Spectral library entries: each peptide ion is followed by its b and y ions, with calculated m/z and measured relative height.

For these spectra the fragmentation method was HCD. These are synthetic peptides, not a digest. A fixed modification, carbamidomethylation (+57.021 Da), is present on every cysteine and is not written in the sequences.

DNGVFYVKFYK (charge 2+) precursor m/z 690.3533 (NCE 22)
> 147.113 12 [y1],
> 230.077 14 [b2],
> 287.099 48 [b3],
> 310.176 10 [y2],
> 386.167 34 [b4],
> 457.245 15 [y3],
> 497.773 5 [y7^2],
> 533.235 6 [b5],
> 547.308 6 [y8^2],
> 575.818 31 [y9^2],
> 585.340 12 [y4],
> 632.840 49 [y10^2],
> 684.408 15 [y5],
> 696.299 5 [b6],
> 795.367 7 [b7],
> 847.471 31 [y6],
> 994.540 100 [y7],
> 1070.531 7 [b9],
> 1093.608 6 [y8],
> 1150.630 12 [y9],
> 1233.594 9 [b10]

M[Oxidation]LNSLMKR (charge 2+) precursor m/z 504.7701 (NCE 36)
> 175.119 100 [y1],
> 261.127 15 [b2],
> 303.214 9 [y2],
> 317.689 2 [y5^2],
> 374.710 4 [y6^2],
> 431.252 11 [y7^2],
> 434.254 23 [y3],
> 547.338 20 [y4],
> 634.370 43 [y5],
> 748.413 100 [y6],
> 861.497 19 [y7]

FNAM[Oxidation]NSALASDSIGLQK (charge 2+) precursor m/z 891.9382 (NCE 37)
> 147.113 12 [y1],
> 262.119 80 [b2],
> 275.171 35 [y2],
> 333.156 49 [b3],
> 388.255 19 [y3],
> 445.277 100 [y4],
> 480.191 10 [b4],
> 558.361 18 [y5],
> 645.393 40 [y6],
> 681.266 3 [b6],
> 760.420 15 [y7],
> 847.452 38 [y8],
> 918.489 54 [y9],
> 1031.573 29 [y10],
> 1102.610 17 [y11],
> 1189.642 12 [y12],
> 1303.685 9 [y13]

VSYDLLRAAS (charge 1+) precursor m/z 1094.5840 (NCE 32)
> 187.108 6 [b2],
> 404.225 10 [y4],
> 465.198 23 [b4],
> 517.309 5 [y5],
> 578.282 11 [b5],
> 630.393 100 [y6],
> 691.366 4 [b6],
> 745.420 4 [y7],
> 847.467 31 [b7],
> 918.504 10 [b8],
> 989.541 20 [b9]

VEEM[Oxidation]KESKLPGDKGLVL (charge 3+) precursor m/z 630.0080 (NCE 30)
> 132.102 29 [y1],
> 229.118 15 [b2],
> 231.170 16 [y2],
> 358.161 7 [b3],
> 399.740 68 [y8^2],
> 456.282 8 [y9^2],
> 489.234 5 [b8^2],
> 529.371 4 [y5],
> 545.776 22 [b9^2],
> 563.845 2 [y11^2],
> 594.302 2 [b10^2],
> 628.366 2 [y12^2],
> 633.291 1 [b5],
> 644.398 2 [y6],
> 680.327 5 [b12^2],
> 692.414 4 [y13^2],
> 701.419 9 [y7],
> 762.334 5 [b6],
> 765.932 4 [y14^2],
> 772.885 4 [b14^2],
> 798.472 100 [y8],
> 829.427 12 [b15^2],
> 830.453 15 [y15^2],
> 849.366 4 [b7],
> 878.961 5 [b16^2],
> 911.556 6 [y9],
> 977.461 7 [b8],
> 1090.545 7 [b9]

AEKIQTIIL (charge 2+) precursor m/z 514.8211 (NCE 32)
> 132.102 62 [y1],
> 201.087 16 [b2],
> 245.186 100 [y2],
> 285.666 2 [b5^2],
> 329.182 12 [b3],
> 336.190 22 [b6^2],
> 392.732 4 [b7^2],
> 442.266 37 [b4],
> 570.325 28 [b5],
> 671.372 97 [b6],
> 784.456 78 [b7],
> 828.555 5 [y7],
> 897.540 10 [b8]

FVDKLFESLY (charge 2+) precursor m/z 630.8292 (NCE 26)
> 182.081 100 [y1],
> 247.144 25 [b2],
> 295.165 26 [y2],
> 362.171 5 [b3],
> 382.197 7 [y3],
> 440.234 4 [b7^2],
> 483.750 24 [b8^2],
> 490.266 4 [b4],
> 511.240 6 [y4],
> 540.292 5 [b9^2],
> 603.350 13 [b5],
> 658.308 4 [y5],
> 750.419 16 [b6],
> 771.392 2 [y6],
> 879.461 28 [b7],
> 899.487 5 [y7],
> 966.493 90 [b8],
> 1014.514 55 [y8],
> 1079.577 63 [b9],
> 1113.583 6 [y9]

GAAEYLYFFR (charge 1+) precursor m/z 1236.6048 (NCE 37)
> 129.066 17 [b2],
> 175.119 76 [y1],
> 200.103 69 [b3],
> 322.187 22 [y2],
> 329.146 100 [b4],
> 469.256 21 [y3],
> 492.209 56 [b5],
> 605.293 27 [b6],
> 632.319 19 [y4],
> 745.403 12 [y5],
> 768.356 6 [b7],
> 908.466 38 [y6],
> 915.425 3 [b8],
> 1037.509 3 [y7],
> 1108.546 3 [y8]

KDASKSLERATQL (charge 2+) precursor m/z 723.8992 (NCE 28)
> 244.129 28 [b2],
> 260.160 17 [y2],
> 315.166 18 [b3],
> 361.208 10 [y3],
> 402.198 15 [b4],
> 523.304 6 [y9^2],
> 530.293 55 [b5],
> 566.820 6 [y10^2],
> 588.346 17 [y5],
> 594.323 22 [b11^2],
> 602.338 65 [y11^2],
> 617.325 11 [b6],
> 658.352 100 [b12^2],
> 659.852 98 [y12^2],
> 717.389 16 [y6],
> 730.409 10 [b7],
> 830.473 19 [y7],
> 859.452 13 [b8],
> 917.505 96 [y8],
> 1045.600 24 [y9],
> 1132.632 26 [y10],
> 1187.638 9 [b11],
> 1203.669 25 [y11],
> 1318.696 16 [y12]

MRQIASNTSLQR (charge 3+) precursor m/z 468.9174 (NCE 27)
> 175.119 14 [y1],
> 208.607 2 [b3^2],
> 208.634 2 [y3^2],
> 252.150 6 [y4^2],
> 265.149 10 [b4^2],
> 288.149 5 [b2],
> 300.668 14 [b5^2],
> 302.674 5 [y5^2],
> 303.178 28 [y2],
> 344.184 6 [b6^2],
> 401.205 3 [b7^2],
> 416.207 22 [b3],
> 416.262 52 [y3],
> 451.729 17 [b8^2],
> 503.294 100 [y4],
> 529.292 58 [b4],
> 600.329 59 [b5],
> 604.341 49 [y5],
> 637.352 2 [y11^2],
> 687.361 30 [b6],
> 718.384 21 [y6],
> 801.404 30 [b7],
> 805.416 28 [y7],
> 876.453 4 [y8],
> 902.451 2 [b8]

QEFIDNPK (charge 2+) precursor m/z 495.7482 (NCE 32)
> 147.113 9 [y1],
> 244.166 74 [y2],
> 258.108 13 [b2],
> 293.663 3 [y5^2],
> 358.208 31 [y3],
> 367.198 10 [y6^2],
> 405.177 3 [b3],
> 473.235 100 [y4],
> 586.320 70 [y5],
> 733.388 64 [y6],
> 862.430 9 [y7]

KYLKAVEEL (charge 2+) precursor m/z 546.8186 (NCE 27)
> 132.102 66 [y1],
> 261.145 25 [y2],
> 292.166 20 [b2],
> 352.229 5 [b6^2],
> 390.187 16 [y3],
> 405.250 38 [b3],
> 416.750 11 [b7^2],
> 481.271 92 [b8^2],
> 489.255 5 [y4],
> 533.345 26 [b4],
> 560.293 8 [y5],
> 604.382 18 [b5],
> 688.388 38 [y6],
> 703.450 43 [b6],
> 801.472 87 [y7],
> 832.493 69 [b7],
> 961.535 54 [b8],
> 964.535 100 [y8]